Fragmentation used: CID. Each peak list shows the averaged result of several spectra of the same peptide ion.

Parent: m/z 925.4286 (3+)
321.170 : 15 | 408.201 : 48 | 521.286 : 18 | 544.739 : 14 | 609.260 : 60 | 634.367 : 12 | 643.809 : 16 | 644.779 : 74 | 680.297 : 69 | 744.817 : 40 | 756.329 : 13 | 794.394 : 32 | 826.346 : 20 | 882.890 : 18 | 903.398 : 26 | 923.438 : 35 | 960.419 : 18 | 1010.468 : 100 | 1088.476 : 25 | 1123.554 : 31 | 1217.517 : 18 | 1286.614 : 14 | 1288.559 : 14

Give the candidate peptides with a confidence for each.
VPSLEDDFGQEAAEYLSEC[Carbamidomethyl]LLSSSK
Confidence: 98%

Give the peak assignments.
y3 = 321.170 | y4 = 408.201 | y5 = 521.286 | y6 = 634.367 | y7 = 794.394 | y8 = 923.438 | y9 = 1010.468 | y10 = 1123.554 | y11 = 1286.614 | y11^2 = 643.809 | b7 = 756.329 | b8 = 903.398 | b9 = 960.419 | b10 = 1088.476 | b11 = 1217.517 | b12 = 1288.559

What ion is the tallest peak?
m/z 1010.468 is identified as y9, representing the last 9 residues (SECLLSSSK), charge 1+.

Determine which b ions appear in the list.
b7, b8, b9, b10, b11 and b12.